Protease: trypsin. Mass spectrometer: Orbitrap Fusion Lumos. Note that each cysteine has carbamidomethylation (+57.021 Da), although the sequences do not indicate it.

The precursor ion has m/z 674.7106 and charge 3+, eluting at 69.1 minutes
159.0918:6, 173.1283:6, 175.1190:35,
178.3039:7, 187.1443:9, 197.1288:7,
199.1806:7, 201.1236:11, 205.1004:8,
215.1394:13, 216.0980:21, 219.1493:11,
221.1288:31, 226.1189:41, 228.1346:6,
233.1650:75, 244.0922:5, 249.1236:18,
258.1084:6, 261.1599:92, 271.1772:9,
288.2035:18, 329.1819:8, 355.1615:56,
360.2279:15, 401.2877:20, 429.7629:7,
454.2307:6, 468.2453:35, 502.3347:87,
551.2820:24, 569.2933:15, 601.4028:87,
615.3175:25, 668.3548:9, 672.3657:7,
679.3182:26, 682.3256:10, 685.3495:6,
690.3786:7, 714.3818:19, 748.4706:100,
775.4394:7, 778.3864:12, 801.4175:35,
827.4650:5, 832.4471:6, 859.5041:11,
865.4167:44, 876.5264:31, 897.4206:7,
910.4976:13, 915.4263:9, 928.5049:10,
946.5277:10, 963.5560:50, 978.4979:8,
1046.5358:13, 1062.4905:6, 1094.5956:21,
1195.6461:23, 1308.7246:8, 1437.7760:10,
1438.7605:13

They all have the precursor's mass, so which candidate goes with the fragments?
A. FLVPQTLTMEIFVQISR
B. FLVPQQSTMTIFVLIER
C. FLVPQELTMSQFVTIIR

C fits best.

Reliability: confident
Annotated peaks: 175.1190 y1+ +R, 288.2035 y2+ +I, 401.2877 y3+ +I, 502.3347 y4+ +T, 601.4028 y5+ +V, 748.4706 y6+ +F, 876.5264 y7+ +Q, 963.5560 y8+ +S, 1094.5956 y9+ +M, 1195.6461 y10+ +T, 1308.7246 y11+ +L, 1437.7760 y12+ +E, 261.1599 b2+ +FL, 360.2279 b3+ +V, 714.3818 b6+ +PQE, 827.4650 b7+ +L, 928.5049 b8+ +T, 271.1772 y2-NH3+, 859.5041 y7-NH3+, 429.7629 y7-H2O++, 946.5277 y8-NH3+, 910.4976 b8-H2O+, 233.1650 a2+, 173.1283 int. VT-CO, 187.1443 int. LT-CO, 197.1288 int. VP, 201.1236 int. VT, 215.1394 int. LT, 216.0980 int. SQ, 226.1189 int. PQ, 258.1084 int. QE, 355.1615 int. PQE, 454.2307 int. VPQE, 468.2453 int. PQEL, 569.2933 int. PQELT